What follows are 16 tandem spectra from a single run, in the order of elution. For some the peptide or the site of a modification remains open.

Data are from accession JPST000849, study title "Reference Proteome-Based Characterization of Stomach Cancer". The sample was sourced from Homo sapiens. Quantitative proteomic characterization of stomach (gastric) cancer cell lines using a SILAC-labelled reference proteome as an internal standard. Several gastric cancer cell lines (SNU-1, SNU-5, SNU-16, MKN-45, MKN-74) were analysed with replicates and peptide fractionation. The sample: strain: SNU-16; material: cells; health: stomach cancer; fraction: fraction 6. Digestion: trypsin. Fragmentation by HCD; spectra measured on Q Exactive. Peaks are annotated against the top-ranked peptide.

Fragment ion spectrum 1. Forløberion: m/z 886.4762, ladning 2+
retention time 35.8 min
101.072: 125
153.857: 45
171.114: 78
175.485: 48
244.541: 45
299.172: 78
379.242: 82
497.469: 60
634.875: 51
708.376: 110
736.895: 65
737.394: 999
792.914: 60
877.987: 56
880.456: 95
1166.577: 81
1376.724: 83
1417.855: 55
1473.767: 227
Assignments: y3 +PTR(+6) (379.242), y7 (708.376), y9 +AT (880.456), y12 +SAQ (1166.577), y14 +PL (1376.724), y15 +P (1473.767), y15^2 (737.394), b2 +VA (171.114), b3 +Q (299.172), y16-NH3^2 (792.914), Imm-Q (101.072)
Best match: VAQPPLSAQATGSGQPTR(+6) [strong]

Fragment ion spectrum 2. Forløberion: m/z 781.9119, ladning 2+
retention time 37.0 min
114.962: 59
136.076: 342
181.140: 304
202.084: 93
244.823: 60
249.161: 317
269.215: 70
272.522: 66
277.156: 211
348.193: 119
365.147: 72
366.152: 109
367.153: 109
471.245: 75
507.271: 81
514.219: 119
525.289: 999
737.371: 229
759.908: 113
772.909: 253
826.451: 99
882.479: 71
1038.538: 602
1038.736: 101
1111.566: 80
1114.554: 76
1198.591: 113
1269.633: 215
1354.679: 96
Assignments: y1 +R(+6) (181.140), y4 +GTW (525.289), y6 +PD (737.371), b2 +YI (277.156), b3 +A (348.193), b7 (826.451), b9 +PD (1038.538), y9-NH3 (1111.566), y11-NH3 (1269.633), a2 (249.161), p-H2O^2 (772.909), Imm-Y (136.076)
Best match: YIASTQR(+6)PDGTWR(+6) [strong]

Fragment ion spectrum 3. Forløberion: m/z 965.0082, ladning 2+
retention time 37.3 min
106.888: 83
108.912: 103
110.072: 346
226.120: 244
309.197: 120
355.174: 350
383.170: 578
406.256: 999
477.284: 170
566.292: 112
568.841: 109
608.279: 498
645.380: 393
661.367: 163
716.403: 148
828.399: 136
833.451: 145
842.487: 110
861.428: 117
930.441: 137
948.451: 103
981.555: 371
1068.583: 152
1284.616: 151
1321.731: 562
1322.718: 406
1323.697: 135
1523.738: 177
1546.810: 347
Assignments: y3 +GPK(+8) (309.197), y4 +P (406.256), y5 +A (477.284), y7 +PA (645.380), y11 (981.555), y12 +S (1068.583), y15 +PGV (1321.731), y15^2 (661.367), b4 (383.170), b6 +PQ (608.279), b9 +PGV (861.428), b10 +S (948.451), b14 (1284.616), b17 +PAA (1523.738), y16-H2O^2 (716.403), y18-H2O^2 (833.451), b10-H2O (930.441), a4 (355.174), PQ internal (226.120), PQPGVS internal (566.292), Imm-H (110.072)
Best match: GSTHPQPGVSPPAAPAAPGPK(+8) [strong]

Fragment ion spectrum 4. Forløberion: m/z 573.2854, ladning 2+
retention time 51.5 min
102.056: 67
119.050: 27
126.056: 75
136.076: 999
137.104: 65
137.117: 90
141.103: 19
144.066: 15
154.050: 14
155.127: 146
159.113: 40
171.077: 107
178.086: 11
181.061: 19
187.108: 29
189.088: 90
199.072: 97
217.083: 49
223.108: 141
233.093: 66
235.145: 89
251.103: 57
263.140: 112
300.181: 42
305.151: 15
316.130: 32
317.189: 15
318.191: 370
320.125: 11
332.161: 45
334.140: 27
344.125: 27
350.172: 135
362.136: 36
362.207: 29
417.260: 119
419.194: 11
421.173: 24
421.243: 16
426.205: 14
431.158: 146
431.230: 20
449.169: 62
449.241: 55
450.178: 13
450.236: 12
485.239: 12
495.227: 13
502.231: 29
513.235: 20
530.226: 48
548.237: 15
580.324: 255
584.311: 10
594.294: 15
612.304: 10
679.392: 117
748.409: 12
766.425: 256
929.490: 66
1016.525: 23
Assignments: y1 +K(+8) (155.127), y2 +Y (318.191), y3 +V (417.260), y4 +Y (580.324), y5 +V (679.392), y6 +S (766.425), y7 +Y (929.490), y8 +S (1016.525), b2 +ES (217.083), y1-H2O (137.117), y2-H2O (300.181), y6-H2O (748.409), b2-H2O (199.072), b3-H2O (362.136), b4-H2O (449.169), b5-H2O (548.237), a1 (102.056), a2 (189.088), SV-CO internal (159.113), SV internal (187.108), SY-CO internal (223.108), SY-H2O internal (233.093), VY-CO internal (235.145), SY internal (251.103), VY internal (263.140), YSV-H2O internal (332.161), YSV internal (350.172), VYV internal (362.207), YVY internal (426.205), SVYV internal (449.241), YSVY internal (513.235), Imm-Y (136.076)
Best match: ESYSVYVYK(+8) [very strong]

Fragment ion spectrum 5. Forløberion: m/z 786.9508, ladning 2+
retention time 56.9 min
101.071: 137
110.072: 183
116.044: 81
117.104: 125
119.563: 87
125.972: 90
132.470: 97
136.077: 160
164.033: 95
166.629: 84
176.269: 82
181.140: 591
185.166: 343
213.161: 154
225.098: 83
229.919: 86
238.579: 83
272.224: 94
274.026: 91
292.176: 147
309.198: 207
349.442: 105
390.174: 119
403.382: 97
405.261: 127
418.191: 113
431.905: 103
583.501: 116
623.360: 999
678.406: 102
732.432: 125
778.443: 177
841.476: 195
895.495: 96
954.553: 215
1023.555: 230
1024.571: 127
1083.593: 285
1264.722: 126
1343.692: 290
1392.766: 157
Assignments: y1 +R(+6) (181.140), y2 +Q (309.198), y5 +QQL (678.406), y6 +Y (841.476), y7 +L (954.553), y8 +E (1083.593), y9^2 +R(+6) (623.360), b2 +VI (213.161), b6 (732.432), b7 +Y (895.495), b8 +Q (1023.555), b10 +QL (1264.722), b11 +Q (1392.766), y2-NH3 (292.176), y3-NH3 (405.261), a2 (185.166), p-NH3^2 (778.443), Imm-Q (101.071), Imm-Y (136.077)
Best match: VIDR(+6)ELYQQLQR(+6) [very strong]

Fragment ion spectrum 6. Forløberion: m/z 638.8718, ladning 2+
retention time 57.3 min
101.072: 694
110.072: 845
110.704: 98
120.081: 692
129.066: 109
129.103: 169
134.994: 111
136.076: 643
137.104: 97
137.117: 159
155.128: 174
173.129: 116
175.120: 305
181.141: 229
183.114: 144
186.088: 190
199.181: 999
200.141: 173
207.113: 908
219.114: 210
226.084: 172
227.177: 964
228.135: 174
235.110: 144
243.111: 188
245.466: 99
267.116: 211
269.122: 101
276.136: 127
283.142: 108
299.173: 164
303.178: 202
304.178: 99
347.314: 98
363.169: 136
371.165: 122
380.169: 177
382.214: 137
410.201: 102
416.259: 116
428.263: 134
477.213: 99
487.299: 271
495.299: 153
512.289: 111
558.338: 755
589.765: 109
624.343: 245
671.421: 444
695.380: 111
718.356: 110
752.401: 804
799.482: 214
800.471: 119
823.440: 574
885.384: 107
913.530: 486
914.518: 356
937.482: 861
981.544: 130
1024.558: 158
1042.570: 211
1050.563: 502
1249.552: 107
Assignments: y1 +R(+6) (181.141), y3 +NS (382.214), y4 +I (495.299), y5 +E (624.343), y6 +A (695.380), y7 +G (752.401), y8 +A (823.440), y9 +N (937.482), y10 +L (1050.563), b2 +IL (227.177), a2 (199.181), NAG internal (243.111), LNA internal (299.173)
Best match: ILLNAGAEINSR(+6) [very strong]

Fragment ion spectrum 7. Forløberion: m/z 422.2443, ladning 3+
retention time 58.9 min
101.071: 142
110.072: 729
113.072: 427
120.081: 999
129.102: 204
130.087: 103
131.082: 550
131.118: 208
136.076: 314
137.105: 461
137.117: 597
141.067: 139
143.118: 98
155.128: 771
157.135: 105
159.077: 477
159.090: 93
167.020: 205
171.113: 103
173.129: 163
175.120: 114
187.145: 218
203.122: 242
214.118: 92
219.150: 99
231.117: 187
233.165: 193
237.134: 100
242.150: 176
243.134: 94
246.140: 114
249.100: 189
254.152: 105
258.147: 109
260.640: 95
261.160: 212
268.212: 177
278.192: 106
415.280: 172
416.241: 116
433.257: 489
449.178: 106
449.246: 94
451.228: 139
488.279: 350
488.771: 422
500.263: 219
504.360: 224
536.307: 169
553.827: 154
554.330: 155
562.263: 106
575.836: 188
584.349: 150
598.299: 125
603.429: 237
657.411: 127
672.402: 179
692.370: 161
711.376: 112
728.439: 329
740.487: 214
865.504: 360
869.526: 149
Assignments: y1 +K(+8) (155.128), y2 +L (268.212), y3 +F (415.280), y5 +EI (657.411), y6 +A (728.439), y7 +H (865.504), y7^2 (433.257), y9^2 +LQ (553.827), b2 +GT (159.077), y1-H2O (137.117), y8-H2O^2 (488.279), y8-NH3^2 (488.771), b2-H2O (141.067), b3-H2O (254.152), a2 (131.082), p-H2O^3 (416.241), IF-CO internal (233.165), LQ internal (242.150), EI internal (243.134), IF internal (261.160), HAEI internal (451.228), Imm-Q (101.071), Imm-H (110.072), Imm-F (120.081), y9^2+i (554.330)
Best match: GTLQHAEIFLK(+8) [very strong]

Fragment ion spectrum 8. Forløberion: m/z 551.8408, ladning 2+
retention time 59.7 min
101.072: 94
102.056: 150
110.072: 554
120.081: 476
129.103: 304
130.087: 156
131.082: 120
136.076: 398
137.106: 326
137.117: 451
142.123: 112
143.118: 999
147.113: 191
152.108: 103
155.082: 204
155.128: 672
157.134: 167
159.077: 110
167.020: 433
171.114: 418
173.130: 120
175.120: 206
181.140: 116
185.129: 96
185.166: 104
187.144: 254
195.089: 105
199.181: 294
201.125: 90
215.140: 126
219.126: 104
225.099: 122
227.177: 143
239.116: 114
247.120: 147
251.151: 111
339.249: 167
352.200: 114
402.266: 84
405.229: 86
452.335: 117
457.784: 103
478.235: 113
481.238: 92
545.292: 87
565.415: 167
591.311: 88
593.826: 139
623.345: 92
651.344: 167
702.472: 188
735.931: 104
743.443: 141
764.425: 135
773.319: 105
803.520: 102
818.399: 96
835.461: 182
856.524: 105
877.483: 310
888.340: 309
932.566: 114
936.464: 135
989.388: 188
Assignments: y1 +K(+8) (155.128), y3 +AL (339.249), y4 +I (452.335), y5 +L (565.415), y6 +H (702.472), y7 +T (803.520), y7^2 (402.266), y8 +E (932.566), b2 +GL (171.114), b6 (651.344), b7 +I (764.425), b8 +A (835.461), y1-H2O (137.117), y8-H2O^2 (457.784), a2 (143.118), THL internal (352.200), LETH internal (481.238), Imm-E (102.056), Imm-H (110.072)
Best match: GLETHLIALK(+8) [very strong]

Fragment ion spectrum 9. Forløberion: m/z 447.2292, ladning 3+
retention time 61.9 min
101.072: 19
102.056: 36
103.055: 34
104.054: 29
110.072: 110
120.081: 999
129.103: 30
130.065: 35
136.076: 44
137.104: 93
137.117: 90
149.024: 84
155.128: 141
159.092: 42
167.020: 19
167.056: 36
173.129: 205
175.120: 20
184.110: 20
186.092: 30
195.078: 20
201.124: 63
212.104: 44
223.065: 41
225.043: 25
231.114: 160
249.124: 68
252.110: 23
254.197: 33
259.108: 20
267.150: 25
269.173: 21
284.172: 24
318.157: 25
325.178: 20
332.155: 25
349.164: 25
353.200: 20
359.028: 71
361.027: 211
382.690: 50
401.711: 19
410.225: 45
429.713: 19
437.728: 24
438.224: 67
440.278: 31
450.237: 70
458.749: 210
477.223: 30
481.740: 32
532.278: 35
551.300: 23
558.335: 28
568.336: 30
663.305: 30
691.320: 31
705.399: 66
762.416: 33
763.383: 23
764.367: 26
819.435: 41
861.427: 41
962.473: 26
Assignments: y1 +K(+8) (155.128), y2 +V (254.197), y3 +W (440.278), y4 +Q (568.336), y5 +H (705.399), y5^2 (353.200), y6 +N (819.435), y6^2 (410.225), y7^2 +P (458.749), y8^2 +F (532.278), y1-H2O (137.117), y4-NH3 (551.300), y6-NH3^2 (401.711), y7-NH3^2 (450.237), b2-H2O (259.108), a1 (102.056), a2 (249.124), PN-CO internal (184.110), PN internal (212.104), NH internal (252.110), PNH internal (349.164), PNHQ internal (477.223), PNHQW internal (663.305), Imm-Q (101.072), Imm-H (110.072), Imm-F (120.081), Imm-W (159.092)
Best match: EFFPNHQWVK(+8) [very strong]

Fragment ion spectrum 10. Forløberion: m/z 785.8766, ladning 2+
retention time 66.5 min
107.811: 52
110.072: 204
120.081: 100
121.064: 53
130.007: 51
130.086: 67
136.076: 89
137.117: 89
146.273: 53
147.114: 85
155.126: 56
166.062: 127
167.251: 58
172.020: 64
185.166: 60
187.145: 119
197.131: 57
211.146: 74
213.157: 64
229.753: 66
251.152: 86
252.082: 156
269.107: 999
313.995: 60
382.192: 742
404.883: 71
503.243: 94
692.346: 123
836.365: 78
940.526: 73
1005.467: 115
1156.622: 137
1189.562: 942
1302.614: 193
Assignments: y5 (692.346), y8 +PTD (1005.467), y8^2 (503.243), y10 +PS (1189.562), b2 +MH (269.107), b3 +L (382.192), LP internal (211.146), HL internal (251.152), Imm-H (110.072), Imm-F (120.081), Imm-Y (136.076)
Best match: MHLPSPTDSNFYR(+6) [moderate]

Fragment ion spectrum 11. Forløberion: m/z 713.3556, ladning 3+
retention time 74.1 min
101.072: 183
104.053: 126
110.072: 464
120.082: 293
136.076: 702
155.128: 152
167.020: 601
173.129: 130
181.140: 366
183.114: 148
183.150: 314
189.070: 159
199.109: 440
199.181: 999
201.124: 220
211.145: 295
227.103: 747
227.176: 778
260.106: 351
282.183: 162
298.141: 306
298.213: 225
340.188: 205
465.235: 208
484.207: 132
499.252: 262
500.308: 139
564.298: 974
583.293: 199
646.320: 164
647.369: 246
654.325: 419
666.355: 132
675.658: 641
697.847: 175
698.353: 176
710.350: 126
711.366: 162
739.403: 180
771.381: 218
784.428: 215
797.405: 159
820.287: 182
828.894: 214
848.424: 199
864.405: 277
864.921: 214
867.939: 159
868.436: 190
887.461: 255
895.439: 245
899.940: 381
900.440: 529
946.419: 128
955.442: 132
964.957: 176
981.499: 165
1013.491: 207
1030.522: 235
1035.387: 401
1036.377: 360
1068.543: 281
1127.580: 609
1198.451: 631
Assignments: y1 +R(+6) (181.140), y3 +HM(ox) (465.235), y4 +V (564.298), y5 +F (711.366), y6 +H (848.424), y12^2 (697.847), y13^2 +F (771.381), y14^2 +D (828.894), y15^2 +A (864.405), y16^2 +A (899.940), y18^3 +PE (675.658), b2 +LP (211.145), b3 +E (340.188), y5-CH4SO (647.369), y6-CH4SO (784.428), y8-H2O (1030.522), y17-H2O^2 (955.442), a2 (183.150), PEA internal (298.141), Imm-M (104.053), Imm-H (110.072), Imm-F (120.082), y12^2+i (698.353), y16^2+i (900.440)
Best match: LPEAADFGTTSSLHFVHM(ox)R(+6) [very strong]

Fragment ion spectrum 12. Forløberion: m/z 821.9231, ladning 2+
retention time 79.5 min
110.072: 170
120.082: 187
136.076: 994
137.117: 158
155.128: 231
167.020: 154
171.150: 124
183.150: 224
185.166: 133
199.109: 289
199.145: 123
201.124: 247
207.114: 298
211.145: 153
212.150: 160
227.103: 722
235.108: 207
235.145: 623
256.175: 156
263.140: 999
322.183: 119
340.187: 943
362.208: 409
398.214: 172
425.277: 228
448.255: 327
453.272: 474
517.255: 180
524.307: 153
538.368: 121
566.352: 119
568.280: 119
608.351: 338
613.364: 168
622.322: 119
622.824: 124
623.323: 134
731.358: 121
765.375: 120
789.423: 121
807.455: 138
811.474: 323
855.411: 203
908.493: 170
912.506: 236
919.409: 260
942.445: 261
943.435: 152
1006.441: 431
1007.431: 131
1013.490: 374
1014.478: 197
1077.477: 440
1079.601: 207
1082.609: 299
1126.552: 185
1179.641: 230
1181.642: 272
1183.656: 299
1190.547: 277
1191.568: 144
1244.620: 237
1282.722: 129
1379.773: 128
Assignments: y1 +K(+8) (155.128), y2 +T (256.175), y4 +NM(ox) (517.255), y6 +VD (731.358), y8 +GM (919.409), y9 +S (1006.441), y10 +A (1077.477), y11 +L (1190.547), y14^2 +PEL (765.375), b2 +IP (211.145), b3 +E (340.187), b4 +L (453.272), b5 +L (566.352), y1-H2O (137.117), y5-CH4SO (568.280), y8-CH4SO (855.411), y9-CH4SO (942.445), a2 (183.150), a4 (425.277), PELLA internal (524.307)
Best match: IPELLASGMVDNM(ox)TK(+8) [very strong]

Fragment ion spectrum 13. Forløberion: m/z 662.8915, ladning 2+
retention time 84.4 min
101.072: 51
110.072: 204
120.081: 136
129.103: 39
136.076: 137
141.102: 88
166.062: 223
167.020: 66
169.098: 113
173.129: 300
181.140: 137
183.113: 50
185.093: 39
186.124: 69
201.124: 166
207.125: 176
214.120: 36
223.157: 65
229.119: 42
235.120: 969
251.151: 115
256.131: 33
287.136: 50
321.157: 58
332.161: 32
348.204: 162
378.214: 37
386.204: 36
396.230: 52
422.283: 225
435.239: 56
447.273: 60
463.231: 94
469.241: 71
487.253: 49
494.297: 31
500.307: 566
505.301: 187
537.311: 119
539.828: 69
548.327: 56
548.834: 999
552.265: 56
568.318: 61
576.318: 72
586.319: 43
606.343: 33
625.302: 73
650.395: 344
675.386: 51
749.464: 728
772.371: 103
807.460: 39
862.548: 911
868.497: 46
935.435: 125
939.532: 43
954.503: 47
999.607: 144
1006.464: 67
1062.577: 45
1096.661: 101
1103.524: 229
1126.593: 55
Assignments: y1 +R(+6) (181.140), y3 +QL (422.283), y4 +D (537.311), y5 +L (650.395), y6 +V (749.464), y7 +L (862.548), y8 +H (999.607), y8^2 (500.307), y9 +P (1096.661), y9^2 (548.834), y10^2 +D (606.343), b2 +LD (229.119), b4 +PH (463.231), b5 +L (576.318), b6 +V (675.386), y9-H2O^2 (539.828), a2 (201.124), a4 (435.239), PH-CO internal (207.125), HL-CO internal (223.157), PH internal (235.120), HL internal (251.151), PHL internal (348.204), PHLV internal (447.273), Imm-Q (101.072), Imm-H (110.072)
Best match: LDPHLVLDQLR(+6) [very strong]

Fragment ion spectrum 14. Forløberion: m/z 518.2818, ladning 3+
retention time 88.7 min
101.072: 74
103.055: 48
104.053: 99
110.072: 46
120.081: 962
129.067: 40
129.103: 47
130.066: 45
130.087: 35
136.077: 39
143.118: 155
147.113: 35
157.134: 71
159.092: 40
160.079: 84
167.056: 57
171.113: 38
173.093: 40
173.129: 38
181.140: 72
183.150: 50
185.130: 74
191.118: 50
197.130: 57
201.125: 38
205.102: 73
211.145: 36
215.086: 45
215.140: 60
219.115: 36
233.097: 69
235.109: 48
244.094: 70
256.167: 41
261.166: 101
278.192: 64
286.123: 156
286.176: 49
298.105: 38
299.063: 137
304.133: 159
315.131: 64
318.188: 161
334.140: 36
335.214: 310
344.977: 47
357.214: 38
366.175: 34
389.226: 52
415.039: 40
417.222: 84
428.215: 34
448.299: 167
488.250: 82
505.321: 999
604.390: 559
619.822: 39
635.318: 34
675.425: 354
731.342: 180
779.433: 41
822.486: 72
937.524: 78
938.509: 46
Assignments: y1 +R(+6) (181.140), y2 +P (278.192), y3 +G (335.214), y4 +L (448.299), y5 +G (505.321), y6 +V (604.390), y7 +A (675.425), y9 +DF (937.524), b2 +MT (233.097), b3 +A (304.133), b4 +L (417.222), b7 +AQD (731.342), y2-NH3 (261.166), y3-NH3 (318.188), b2-H2O (215.086), b3-H2O (286.123), a2 (205.102), a4 (389.226), AV-CO internal (143.118), AL-CO internal (157.134), AV internal (171.113), TA internal (173.093), AL internal (185.130), FA-CO internal (191.118), FA internal (219.115), QD internal (244.094), ALA internal (256.167), TAL internal (286.176), AQD internal (315.131), DFA internal (334.140), TALA internal (357.214), LAQD internal (428.215), Imm-Q (101.072), Imm-M (104.053), Imm-F (120.081)
Best match: MTALAQDFAVGLGPR(+6) [very strong]

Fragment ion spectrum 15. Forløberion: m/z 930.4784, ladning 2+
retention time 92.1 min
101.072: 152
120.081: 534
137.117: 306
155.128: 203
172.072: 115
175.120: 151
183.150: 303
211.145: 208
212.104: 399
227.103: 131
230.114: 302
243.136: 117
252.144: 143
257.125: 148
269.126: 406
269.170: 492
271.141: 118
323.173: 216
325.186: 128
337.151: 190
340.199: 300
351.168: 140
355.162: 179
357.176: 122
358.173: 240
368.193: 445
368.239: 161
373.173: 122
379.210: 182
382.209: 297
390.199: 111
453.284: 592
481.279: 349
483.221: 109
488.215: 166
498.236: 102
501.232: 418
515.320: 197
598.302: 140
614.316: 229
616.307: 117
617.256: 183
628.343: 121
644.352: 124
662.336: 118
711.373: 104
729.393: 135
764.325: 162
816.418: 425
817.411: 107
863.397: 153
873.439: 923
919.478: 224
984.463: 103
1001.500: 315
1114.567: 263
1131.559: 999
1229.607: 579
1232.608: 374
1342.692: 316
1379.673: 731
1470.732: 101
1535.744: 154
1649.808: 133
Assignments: y1 +K(+8) (155.128), y2 +N (269.170), y3 +V (368.239), y5 +EF (644.352), y7 +FQ (919.478), y9 +PD (1131.559), y10 +T (1232.608), y11 +F (1379.673), y14 +NGV (1649.808), b2 +LP (211.145), b3 +N (325.186), b4 +G (382.209), b5 +V (481.279), b6 +F (628.343), b7 +T (729.393), y1-H2O (137.117), y2-NH3 (252.144), a2 (183.150), a5 (453.284), PNG internal (269.126), NGV internal (271.141), PNGV internal (368.193), PDFQ internal (488.215), PNGVFT internal (616.307), PDFQE internal (617.256), PDFQEF internal (764.325), Imm-Q (101.072), Imm-F (120.081)
Best match: LPNGVFTPDFQEFVNK(+8) [very strong]

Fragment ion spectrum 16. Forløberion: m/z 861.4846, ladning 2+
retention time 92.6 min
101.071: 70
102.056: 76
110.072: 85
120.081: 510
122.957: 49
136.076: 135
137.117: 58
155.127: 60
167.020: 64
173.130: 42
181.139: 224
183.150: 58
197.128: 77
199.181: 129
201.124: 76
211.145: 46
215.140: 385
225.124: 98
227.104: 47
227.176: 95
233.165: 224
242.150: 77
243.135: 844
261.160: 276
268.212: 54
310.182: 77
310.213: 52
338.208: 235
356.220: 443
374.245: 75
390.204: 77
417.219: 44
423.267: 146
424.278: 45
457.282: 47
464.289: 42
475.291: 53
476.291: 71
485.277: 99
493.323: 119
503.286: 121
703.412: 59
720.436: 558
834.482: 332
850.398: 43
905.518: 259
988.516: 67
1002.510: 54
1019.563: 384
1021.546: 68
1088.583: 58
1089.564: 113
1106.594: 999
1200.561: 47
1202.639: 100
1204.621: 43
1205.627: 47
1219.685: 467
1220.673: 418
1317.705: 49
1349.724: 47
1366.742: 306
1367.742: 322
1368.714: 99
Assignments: y1 +R(+6) (181.139), y2 +E (310.182), y3 +L (423.267), y6 +PSL (720.436), y7 +N (834.482), y8 +A (905.518), y9 +N (1019.563), y10 +S (1106.594), y11 +L (1219.685), y12 +F (1366.742), b2 +EL (243.135), b3 +L (356.220), b4 +F (503.286), b6 +LS (703.412), y10-H2O (1088.583), y10-NH3 (1089.564), y11-NH3 (1202.639), y12-NH3 (1349.724), b2-H2O (225.124), b3-H2O (338.208), b4-H2O (485.277), a1 (102.056), a2 (215.140), a4 (475.291), LS-CO internal (173.130), LL-CO internal (199.181), LS internal (201.124), LL internal (227.176), LF-CO internal (233.165), LF internal (261.160), LLF internal (374.245), Imm-F (120.081), y12+i (1367.742)
Best match: ELLFLSNANPSLLER(+6) [very strong]